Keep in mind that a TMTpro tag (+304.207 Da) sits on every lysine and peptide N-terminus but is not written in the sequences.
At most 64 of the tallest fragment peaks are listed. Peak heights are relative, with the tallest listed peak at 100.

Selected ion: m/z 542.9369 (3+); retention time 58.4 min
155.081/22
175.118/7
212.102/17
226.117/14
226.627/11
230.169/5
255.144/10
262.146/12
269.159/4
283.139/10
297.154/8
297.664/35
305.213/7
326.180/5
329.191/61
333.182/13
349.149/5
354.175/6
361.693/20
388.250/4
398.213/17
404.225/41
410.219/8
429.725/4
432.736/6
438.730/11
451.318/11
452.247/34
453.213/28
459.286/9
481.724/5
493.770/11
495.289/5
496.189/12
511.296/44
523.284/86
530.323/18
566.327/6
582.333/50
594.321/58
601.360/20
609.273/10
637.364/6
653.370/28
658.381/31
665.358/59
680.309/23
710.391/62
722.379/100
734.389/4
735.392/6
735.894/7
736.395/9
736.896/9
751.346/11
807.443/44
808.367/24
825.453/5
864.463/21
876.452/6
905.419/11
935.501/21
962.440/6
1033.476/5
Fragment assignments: 175.118: y(1), 329.191: y(3), 496.189: y(4), 609.273: y(5), 680.309: y(6), 751.346: y(7), 808.367: y(8), 905.419: y(9), 453.213: y(9)++, 962.440: y(10), 481.724: y(10)++, 1033.476: y(11), 452.247: b(1), 523.284: b(2), 594.321: b(3), 665.358: b(4), 722.379: b(5), 876.452: b(7), 398.213: y(4)-H3PO4, 511.296: y(5)-H3PO4, 582.333: y(6)-H3PO4, 653.370: y(7)-H3PO4, 710.391: y(8)-H3PO4, 807.443: y(9)-H3PO4, 404.225: y(9)-H3PO4++, 864.463: y(10)-H3PO4, 432.736: y(10)-H3PO4++, 935.501: y(11)-H3PO4, 459.286: b(2)-CH4SO, 530.323: b(3)-CH4SO, 601.360: b(4)-CH4SO, 658.381: b(5)-CH4SO, 495.289: a(2), 566.327: a(3), 637.364: a(4), 155.081: internal GP, 212.102: internal GPG, 226.117: internal AGP, 283.139: internal AGPG, 297.154: internal AAGP, 305.213: cleaved tag
Interpretation: M[Oxidation]AAAGPGAALS[Phospho]PGR, near certain, 99%
Mods: oxidation on M1 and phosphorylation on S11; Monoisotopic mass: 1625.7921 Da; Mass error: -2.0 ppm; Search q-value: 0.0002

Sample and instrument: Sample details: fraction: 5. The protease here was trypsin. The technique used to fragment the peptides was HCD.